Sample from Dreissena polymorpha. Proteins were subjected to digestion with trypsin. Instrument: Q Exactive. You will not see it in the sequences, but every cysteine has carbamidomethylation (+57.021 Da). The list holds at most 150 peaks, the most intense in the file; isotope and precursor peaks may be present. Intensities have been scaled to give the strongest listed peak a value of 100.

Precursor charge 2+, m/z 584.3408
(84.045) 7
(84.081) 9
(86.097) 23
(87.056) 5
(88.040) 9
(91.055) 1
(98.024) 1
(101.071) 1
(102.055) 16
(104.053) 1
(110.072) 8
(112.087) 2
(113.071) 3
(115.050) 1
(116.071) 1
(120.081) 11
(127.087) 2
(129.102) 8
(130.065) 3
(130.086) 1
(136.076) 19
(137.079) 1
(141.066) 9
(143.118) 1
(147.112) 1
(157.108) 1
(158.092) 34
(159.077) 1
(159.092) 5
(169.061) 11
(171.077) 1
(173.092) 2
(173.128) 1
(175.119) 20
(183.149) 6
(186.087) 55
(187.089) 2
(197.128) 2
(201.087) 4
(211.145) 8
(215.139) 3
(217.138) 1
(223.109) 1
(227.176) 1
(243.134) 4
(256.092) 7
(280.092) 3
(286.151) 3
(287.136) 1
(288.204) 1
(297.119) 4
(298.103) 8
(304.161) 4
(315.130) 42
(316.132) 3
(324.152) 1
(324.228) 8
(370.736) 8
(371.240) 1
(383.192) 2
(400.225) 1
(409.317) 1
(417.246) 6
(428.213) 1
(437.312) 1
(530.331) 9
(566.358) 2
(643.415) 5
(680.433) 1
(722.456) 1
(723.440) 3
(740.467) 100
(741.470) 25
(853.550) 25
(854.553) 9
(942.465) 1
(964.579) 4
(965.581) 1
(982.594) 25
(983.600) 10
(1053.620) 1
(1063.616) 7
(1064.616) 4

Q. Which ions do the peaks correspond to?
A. 175.119 (y1 +R); 304.161 (y2 +E); 417.246 (y3 +L); 530.331 (y4 +L); 643.415 (y5 +L); 740.467 (y6 +P); 370.736 (y6++); 853.550 (y7 +L); 982.594 (y8 +E); 1053.620 (y9 +A); 186.087 (b2 +NA); 315.130 (b3 +E); 428.213 (b4 +L); 157.108 (y1-H2O); 286.151 (y2-H2O); 722.456 (y6-H2O); 723.440 (y6-NH3); 964.579 (y8-H2O); 169.061 (b2-NH3); 297.119 (b3-H2O); 298.103 (b3-NH3); 87.056 (a1); 158.092 (a2); 287.136 (a3); 173.092 (internal AE-CO); 183.149 (internal LP-CO); 201.087 (internal AE); 211.145 (internal LP); 215.139 (internal EL-CO); 227.176 (internal LL); 243.134 (internal EL); 324.228 (internal LPL); 437.312 (internal LPLL); 566.358 (internal PLLLE); 84.045 (E-H2O immonium); 86.097 (L/I immonium); 102.055 (E immonium); 112.087 (R-NH3 immonium); 187.089 (b2 iso1); 316.132 (b3 iso1); 371.240 (y6++ iso1); 741.470 (y6 iso1); 854.553 (y7 iso1); 965.581 (y8-H2O iso1); 983.600 (y8 iso1)

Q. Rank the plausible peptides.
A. NAELPLLLER (confidence 99%)

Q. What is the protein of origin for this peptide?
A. Nicotinamide phosphoribosyltransferase (DPMN_130006, A0A9D4H6T9), residues 472 to 481.

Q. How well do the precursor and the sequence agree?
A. m/z (calc) = 584.3402; error = +1.0 ppm.

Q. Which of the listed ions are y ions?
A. y1, y2, y3, y4, y5, y6, y7, y8 and y9.